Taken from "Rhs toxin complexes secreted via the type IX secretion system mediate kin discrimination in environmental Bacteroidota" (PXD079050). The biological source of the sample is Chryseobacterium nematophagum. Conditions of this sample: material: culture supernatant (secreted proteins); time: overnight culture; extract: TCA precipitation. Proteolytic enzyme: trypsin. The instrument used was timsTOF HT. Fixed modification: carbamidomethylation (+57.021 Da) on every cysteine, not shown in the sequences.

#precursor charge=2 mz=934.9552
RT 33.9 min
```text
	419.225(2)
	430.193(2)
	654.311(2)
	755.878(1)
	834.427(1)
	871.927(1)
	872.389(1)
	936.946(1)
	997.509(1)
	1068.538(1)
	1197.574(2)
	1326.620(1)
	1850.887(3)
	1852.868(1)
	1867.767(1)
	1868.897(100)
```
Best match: GATEALEEAYKTADGSQK (90%)
Mods: none
Calculated mass: 1867.8800 Da
Share of listed intensity explained: 93%
Bonds covered: 8 of 17
Protein's organism: Chryseobacterium nematophagum
Residues the ladder does not order: G1-E4, K11-D14, G15-K18
What each peak is: y4 419.225; b5 430.193; b7-H2O 654.311; y14(2+) 755.878; y8 834.427; b9 872.389; y9 997.509; y10 1068.538; y11 1197.574; y12 1326.620; precursor 1868.897